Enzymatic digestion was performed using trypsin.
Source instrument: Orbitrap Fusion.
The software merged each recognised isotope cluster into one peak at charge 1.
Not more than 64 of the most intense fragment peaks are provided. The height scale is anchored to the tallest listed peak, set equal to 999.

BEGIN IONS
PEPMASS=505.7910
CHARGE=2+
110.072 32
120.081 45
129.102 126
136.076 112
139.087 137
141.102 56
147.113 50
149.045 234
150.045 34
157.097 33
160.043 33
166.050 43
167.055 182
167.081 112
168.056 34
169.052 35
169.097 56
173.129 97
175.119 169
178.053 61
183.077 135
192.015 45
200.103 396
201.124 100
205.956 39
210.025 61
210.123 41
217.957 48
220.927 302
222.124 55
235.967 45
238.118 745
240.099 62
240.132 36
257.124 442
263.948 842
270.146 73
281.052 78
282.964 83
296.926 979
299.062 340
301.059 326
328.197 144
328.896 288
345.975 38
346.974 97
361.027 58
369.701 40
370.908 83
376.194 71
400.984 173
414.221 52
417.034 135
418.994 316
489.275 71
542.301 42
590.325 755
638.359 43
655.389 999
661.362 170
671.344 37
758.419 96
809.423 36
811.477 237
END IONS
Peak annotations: 175.119 (y1), 183.077 (b2-NH3), 200.103 (b2), 240.099 (b3-NH3), 240.132 (int(PAA)), 257.124 (b3), 328.197 (y6^2), 638.359 (y6-NH3), 655.389 (y6), 811.477 (y8)
Peptide matches: {"AQGVPAAQIR": "90%"}
Modified residues: none | Elemental formula: C43H75N15O13 | Monoisotopic mass: 1009.5669 Da | Intensity explained: 24% | Bond coverage: 4 of 9 | Order not shown by the fragments: A1-Q2, P5-I9